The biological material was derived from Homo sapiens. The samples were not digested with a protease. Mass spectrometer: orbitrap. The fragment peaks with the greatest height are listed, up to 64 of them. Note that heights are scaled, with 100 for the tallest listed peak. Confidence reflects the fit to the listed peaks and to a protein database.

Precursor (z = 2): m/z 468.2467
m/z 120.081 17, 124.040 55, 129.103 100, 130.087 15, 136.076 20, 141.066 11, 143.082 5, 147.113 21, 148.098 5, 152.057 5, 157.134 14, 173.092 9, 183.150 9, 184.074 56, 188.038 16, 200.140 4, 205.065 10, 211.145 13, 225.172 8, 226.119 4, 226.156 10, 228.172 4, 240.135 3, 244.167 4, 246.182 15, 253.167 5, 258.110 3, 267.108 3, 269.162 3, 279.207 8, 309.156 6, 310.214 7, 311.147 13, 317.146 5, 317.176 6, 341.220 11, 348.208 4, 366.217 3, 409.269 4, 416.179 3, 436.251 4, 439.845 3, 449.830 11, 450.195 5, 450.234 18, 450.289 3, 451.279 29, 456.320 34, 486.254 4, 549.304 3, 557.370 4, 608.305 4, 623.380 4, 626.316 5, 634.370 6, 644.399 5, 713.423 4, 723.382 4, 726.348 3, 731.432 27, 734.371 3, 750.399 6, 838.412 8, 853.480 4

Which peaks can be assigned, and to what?
129.103: y1-18
456.320: y4
731.432: y7
147.113: y1
130.087: y1-17
246.182: y2
141.066: b2-64
205.065: b2
644.399: y6
626.316: b7-64
713.423: y7-18
228.172: y2-18
557.370: y5
436.251: precursor-64^2+
416.179: b5-64
366.217: y7^2+

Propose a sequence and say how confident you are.
GM[+15.9949]SSTPLVK
Estimated probability: 99%

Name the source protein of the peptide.
ATP-sensitive inward rectifier potassium channel 15 (KCNJ15, Q99712), residues 7 to 15.

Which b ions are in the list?
b2.

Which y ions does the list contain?
y1, y2, y4, y5, y6 and y7.

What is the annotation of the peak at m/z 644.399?
The identity of the m/z 644.399 peak is y6: the last 6 residues (STPLVK), charge 1+.